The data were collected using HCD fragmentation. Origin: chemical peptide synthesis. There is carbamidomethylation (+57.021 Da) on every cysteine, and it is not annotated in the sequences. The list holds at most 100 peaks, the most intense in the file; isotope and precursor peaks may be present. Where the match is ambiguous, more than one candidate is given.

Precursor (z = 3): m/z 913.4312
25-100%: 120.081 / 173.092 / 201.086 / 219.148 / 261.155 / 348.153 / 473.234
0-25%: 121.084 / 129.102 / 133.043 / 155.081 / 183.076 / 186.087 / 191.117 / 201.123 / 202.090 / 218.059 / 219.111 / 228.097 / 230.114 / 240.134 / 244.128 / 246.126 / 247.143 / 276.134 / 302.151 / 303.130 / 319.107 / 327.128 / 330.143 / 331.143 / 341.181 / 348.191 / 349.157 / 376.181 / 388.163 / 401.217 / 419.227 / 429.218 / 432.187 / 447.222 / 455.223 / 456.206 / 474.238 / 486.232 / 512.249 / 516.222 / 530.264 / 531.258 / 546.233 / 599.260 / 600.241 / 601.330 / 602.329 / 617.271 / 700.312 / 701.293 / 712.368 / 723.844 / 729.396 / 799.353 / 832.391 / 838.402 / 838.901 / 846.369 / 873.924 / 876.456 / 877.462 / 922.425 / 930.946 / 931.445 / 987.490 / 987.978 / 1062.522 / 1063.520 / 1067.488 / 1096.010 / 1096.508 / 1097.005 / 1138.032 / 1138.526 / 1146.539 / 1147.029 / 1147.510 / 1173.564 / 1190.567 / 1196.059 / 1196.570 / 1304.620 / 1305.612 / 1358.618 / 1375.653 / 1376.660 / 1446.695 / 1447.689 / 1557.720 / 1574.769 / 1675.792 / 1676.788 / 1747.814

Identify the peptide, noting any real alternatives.
1. EAFVTGCINATQAANQGEFQKPDNK (confident)

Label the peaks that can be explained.
Imm-F at 120.081, Imm-F M+1 at 121.084, y1-18 at 129.102, Imm-C(cam) at 133.043, a2 at 173.092, b2-18 at 183.076, internal NA at 186.087, internal AF-28 at 191.117, b2 at 201.086, internal VT at 201.123, b2 M+1 at 202.090, internal GC at 218.059, internal AF at 219.111, internal FV-28 at 219.148, internal TQ at 230.114, y2-17 at 244.128, internal FV at 247.143, y2 at 261.155, internal FQ at 276.134, internal TGC at 319.107, internal PDN at 327.128, b3-18 at 330.143, internal GCI at 331.143, internal KPD at 341.181, b3 at 348.153, internal FVT at 348.191, b3 M+1 at 349.157, y3 at 376.181, internal CIN at 388.163, a4 at 419.227, b4-18 at 429.218, internal TGCI at 432.187, b4 at 447.222, y4-18 at 455.223, y4-17 at 456.206, y4 at 473.234, y4 M+1 at 474.238, b5-18 at 530.264, y5 at 601.330, y5 M+1 at 602.329, y6-17 at 712.368, y13^2+ at 723.844, y6 at 729.396, y15^2+ at 838.402, y15^2+ M+1 at 838.901, y16^2+ at 873.924, y7 at 876.456, y7 M+1 at 877.462, y17-17^2+ at 922.425, y17^2+ at 930.946, y17^2+ M+1 at 931.445, y18^2+ at 987.490, y9 at 1062.522, y9 M+1 at 1063.520, y19^2+ at 1067.488, y20^2+ at 1096.010, y20^2+ M+1 at 1096.508, y20^2+ M+2 at 1097.005, y21-17^2+ at 1138.032, y21-17^2+ M+1 at 1138.526, y21^2+ at 1146.539, b11-17 at 1147.510, y10-17 at 1173.564, y10 at 1190.567, y22^2+ at 1196.059, y22^2+ M+1 at 1196.570, y11 at 1304.620, y11 M+1 at 1305.612, y12-17 at 1358.618, y12 at 1375.653, y12 M+1 at 1376.660, y13 at 1446.695, y13 M+1 at 1447.689, y14-17 at 1557.720, y14 at 1574.769, y15 at 1675.792, y15 M+1 at 1676.788

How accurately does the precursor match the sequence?
Referenced to the computed m/z of 913.4328, the error is -1.8 ppm.

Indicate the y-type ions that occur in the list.
y2, y3, y4, y5, y6, y7, y9, y10, y11, y12, y13, y14, y15, y16, y17, y18, y19, y20, y21 and y22.

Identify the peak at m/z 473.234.
The m/z 473.234 peak is y4, meaning the last 4 residues (PDNK), charge 1+.

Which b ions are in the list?
b2, b3 and b4.